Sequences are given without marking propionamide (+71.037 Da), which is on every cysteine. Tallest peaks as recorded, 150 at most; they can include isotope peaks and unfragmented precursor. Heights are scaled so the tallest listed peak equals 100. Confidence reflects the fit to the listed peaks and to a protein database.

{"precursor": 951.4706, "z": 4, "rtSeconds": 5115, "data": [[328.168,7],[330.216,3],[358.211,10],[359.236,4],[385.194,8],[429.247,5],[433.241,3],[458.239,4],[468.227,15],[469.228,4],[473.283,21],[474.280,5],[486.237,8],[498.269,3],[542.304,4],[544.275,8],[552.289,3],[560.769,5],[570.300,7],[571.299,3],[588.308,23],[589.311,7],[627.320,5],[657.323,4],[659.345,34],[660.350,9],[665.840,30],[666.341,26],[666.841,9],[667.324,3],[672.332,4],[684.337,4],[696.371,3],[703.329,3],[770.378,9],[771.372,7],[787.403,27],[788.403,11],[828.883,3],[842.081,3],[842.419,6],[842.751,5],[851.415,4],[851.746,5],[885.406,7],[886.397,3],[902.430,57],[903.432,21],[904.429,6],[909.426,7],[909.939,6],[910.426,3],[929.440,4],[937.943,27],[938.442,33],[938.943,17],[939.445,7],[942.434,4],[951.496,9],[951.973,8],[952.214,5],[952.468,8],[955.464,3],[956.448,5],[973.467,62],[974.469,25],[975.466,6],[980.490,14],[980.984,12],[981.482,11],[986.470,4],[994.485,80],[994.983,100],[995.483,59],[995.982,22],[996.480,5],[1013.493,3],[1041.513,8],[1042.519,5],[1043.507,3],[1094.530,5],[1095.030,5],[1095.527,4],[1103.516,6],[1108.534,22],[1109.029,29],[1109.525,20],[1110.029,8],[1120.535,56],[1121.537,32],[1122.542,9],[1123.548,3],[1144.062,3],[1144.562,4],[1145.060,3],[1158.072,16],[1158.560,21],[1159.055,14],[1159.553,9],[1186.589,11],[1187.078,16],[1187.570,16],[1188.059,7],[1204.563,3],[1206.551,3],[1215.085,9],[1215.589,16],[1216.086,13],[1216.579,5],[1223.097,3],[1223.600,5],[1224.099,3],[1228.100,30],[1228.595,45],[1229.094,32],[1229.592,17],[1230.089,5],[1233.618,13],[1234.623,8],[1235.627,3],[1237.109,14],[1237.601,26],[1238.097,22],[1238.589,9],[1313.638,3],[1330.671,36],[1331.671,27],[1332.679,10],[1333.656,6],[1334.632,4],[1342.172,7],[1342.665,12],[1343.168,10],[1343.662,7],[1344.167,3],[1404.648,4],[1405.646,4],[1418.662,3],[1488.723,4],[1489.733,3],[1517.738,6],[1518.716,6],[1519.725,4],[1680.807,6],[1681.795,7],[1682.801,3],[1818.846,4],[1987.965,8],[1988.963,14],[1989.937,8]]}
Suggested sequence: AFITHGGSNGVYEAIYHGIPMVGTPLFADQADNIAR - 99%
Formula: C171H256N46O51S; Share of listed intensity explained: 81%; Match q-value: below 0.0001; Order taken from the database: A1-T4, S8-N9, P20-M21, I34-R36
Ion assignments: 359.236 -> y3 +IAR, 473.283 -> y4 +N, 588.308 -> y5 +D, 659.345 -> y6 +A, 787.403 -> y7 +Q, 902.430 -> y8 +D, 973.467 -> y9 +A, 1120.535 -> y10 +F, 560.769 -> y10++, 1233.618 -> y11 +L, 1330.671 -> y12 +P, 665.840 -> y12++, 1488.723 -> y14 +GT, 433.241 -> b4, 570.300 -> b5 +H, 627.320 -> b6 +G, 684.337 -> b7 +G, 885.406 -> b9 +SN, 942.434 -> b10 +G, 1041.513 -> b11 +V, 1204.563 -> b12 +Y, 667.324 -> b13++ +E, 1404.648 -> b14 +A, 1517.738 -> b15 +I, 1680.807 -> b16 +Y, 909.426 -> b17++ +H, 937.943 -> b18++ +G, 1987.965 -> b19 +I, 994.485 -> b19++, 1108.534 -> b21++ +PM, 1158.072 -> b22++ +V, 1186.589 -> b23++ +G, 1237.109 -> b24++ +T, 1342.172 -> b26++ +PL, 770.378 -> y7-NH3, 385.194 -> y7-H2O++, 955.464 -> y9-H2O, 956.448 -> y9-NH3, 1103.516 -> y10-NH3, 1215.589 -> y11-H2O, 1313.638 -> y12-NH3, 657.323 -> y12-NH3++, 851.415 -> y16-NH3++, 552.289 -> b5-H2O, 929.440 -> b18-NH3++, 1228.100 -> b24-H2O++, 1333.656 -> b26-NH3++, 542.304 -> a5, 1489.733 -> a15, 328.168 -> int PMV, 358.211 -> int PLF, 429.247 -> int PLFA, 486.237 -> int PMVGT, 544.275 -> int PLFAD, 672.332 -> int PLFADQ, 571.299 -> b5 M+1, 589.311 -> y5 M+1, 660.350 -> y6 M+1, 666.341 -> y12++ M+1, 666.841 -> y12++ M+2, 788.403 -> y7 M+1, 903.432 -> y8 M+1, 904.429 -> y8 M+2, 938.442 -> b18++ M+1, 938.943 -> b18++ M+2, 939.445 -> b18++ M+3, 974.469 -> y9 M+1, 975.466 -> y9 M+2, 994.983 -> b19++ M+1, 995.483 -> b19++ M+2, 995.982 -> b19++ M+3, 1042.519 -> b11 M+1, 1109.029 -> b21++ M+1, 1109.525 -> b21++ M+2, 1110.029 -> b21++ M+3, 1121.537 -> y10 M+1, 1122.542 -> y10 M+2, 1123.548 -> y10 M+3, 1228.595 -> b24-H2O++ M+1, 1229.094 -> b24-H2O++ M+2, 1229.592 -> b24-H2O++ M+3, 1234.623 -> y11 M+1, 1235.627 -> y11 M+2, 1237.601 -> b24++ M+1, 1238.097 -> b24++ M+2, 1238.589 -> b24++ M+3, 1331.671 -> y12 M+1, 1332.679 -> y12 M+2, 1342.665 -> b26++ M+1, 1343.168 -> b26++ M+2, 1343.662 -> b26++ M+3, 1405.646 -> b14 M+1, 1988.963 -> b19 M+1

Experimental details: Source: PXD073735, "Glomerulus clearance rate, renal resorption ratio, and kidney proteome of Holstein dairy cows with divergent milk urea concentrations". This one is from Bos taurus. Sample details: strain: German Holstein; material: kidney cortex and medulla; medium: total mixed ration, 15% crude protein. The proteins had been digested by trypsin. The spectra were recorded on Q Exactive HF.